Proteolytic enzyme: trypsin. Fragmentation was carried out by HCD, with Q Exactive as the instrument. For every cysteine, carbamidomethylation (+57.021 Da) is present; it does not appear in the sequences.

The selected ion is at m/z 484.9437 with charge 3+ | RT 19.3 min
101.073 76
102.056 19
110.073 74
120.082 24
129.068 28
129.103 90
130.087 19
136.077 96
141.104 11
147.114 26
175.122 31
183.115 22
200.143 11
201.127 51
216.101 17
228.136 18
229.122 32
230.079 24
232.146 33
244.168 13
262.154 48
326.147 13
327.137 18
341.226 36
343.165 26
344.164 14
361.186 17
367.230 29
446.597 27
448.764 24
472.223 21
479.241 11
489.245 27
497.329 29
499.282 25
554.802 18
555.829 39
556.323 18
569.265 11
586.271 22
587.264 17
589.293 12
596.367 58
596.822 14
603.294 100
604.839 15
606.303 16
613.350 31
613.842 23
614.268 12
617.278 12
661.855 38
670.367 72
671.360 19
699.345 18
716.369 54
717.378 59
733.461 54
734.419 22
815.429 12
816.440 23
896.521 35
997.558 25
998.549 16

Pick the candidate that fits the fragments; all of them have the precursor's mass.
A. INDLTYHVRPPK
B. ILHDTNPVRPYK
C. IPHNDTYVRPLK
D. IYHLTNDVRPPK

Answer: A
b and y ion matches: 14 for A, 2 for B, 2 for C and 4 for D.

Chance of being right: 99%
Peak assignments: y(1)+ +K at 147.114 | y(2)+ +P at 244.168 | y(3)+ +P at 341.226 | y(4)+ +R at 497.329 | y(6)+ +HV at 733.461 | y(6)++ at 367.230 | y(7)+ +Y at 896.521 | y(7)++ at 448.764 | y(8)+ +T at 997.558 | y(8)++ at 499.282 | y(9)++ +L at 555.829 | y(10)++ +D at 613.350 | y(11)++ +N at 670.367 | b(2)+ +IN at 228.136 | b(3)+ +D at 343.165 | y(1)-H2O+ at 129.103 | y(1)-NH3+ at 130.087 | y(10)-NH3++ at 604.839 | y(11)-NH3++ at 661.855 | b(10)-NH3++ at 596.822 | a(2)+ at 200.143 | imm(H) at 110.073 | imm(Y) at 136.077